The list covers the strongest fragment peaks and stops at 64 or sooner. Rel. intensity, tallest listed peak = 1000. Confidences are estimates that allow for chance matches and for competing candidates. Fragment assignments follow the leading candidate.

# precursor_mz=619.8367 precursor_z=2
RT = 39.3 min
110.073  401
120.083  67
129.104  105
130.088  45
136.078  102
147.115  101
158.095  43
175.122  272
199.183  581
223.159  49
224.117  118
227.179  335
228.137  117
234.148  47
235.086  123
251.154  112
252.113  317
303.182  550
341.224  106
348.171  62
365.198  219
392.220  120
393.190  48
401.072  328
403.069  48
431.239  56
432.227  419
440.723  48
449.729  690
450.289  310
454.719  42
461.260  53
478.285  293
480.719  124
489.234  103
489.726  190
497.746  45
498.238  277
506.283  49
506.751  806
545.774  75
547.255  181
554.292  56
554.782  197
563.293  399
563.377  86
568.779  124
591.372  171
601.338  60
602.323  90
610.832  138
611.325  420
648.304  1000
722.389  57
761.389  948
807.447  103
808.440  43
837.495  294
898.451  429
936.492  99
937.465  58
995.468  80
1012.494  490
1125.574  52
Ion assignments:
y1: 175.122
y2: 303.182
y3: 432.227
y4: 547.255
y5: 648.304
y6: 761.389
y7: 898.451
y7 2+: 449.729
y8: 1012.494
y8 2+: 506.751
y9: 1125.574
y9 2+: 563.293
b2: 227.179
b3: 341.224
b4: 478.285
b5: 591.372
b7: 807.447
b8: 936.492
y1-NH3: 158.095
y7-H2O 2+: 440.723
y8-NH3: 995.468
y8-H2O 2+: 497.746
y8-NH3 2+: 498.238
y9-H2O 2+: 554.292
y9-NH3 2+: 554.782
b4-NH3: 461.260
a2: 199.183
a4: 450.289
a5: 563.377
p-H2O 2+: 610.832
p-NH3 2+: 611.325
internal HL-CO: 223.159
internal NH-CO: 224.117
internal LN: 228.137
internal HL: 251.154
internal NH: 252.113
internal LNH: 365.198
imm H: 110.073
ID: ILNHLTDEQR (99%)
Elemental formula: C52H87N17O18
Monoisotopic mass: 1237.6415 Da
Explained intensity: 81%
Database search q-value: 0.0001
Protein's organism: Brochothrix thermosphacta
Measured neutral mass: 1237.659 Da

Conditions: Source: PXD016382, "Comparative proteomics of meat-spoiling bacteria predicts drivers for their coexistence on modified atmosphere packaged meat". Experimental condition: material: bacterial cells; medium: meat simulation medium; time: exponential growth phase. The enzyme used for digestion was trypsin. Fragmentation: HCD; instrument: Q Exactive HF-X.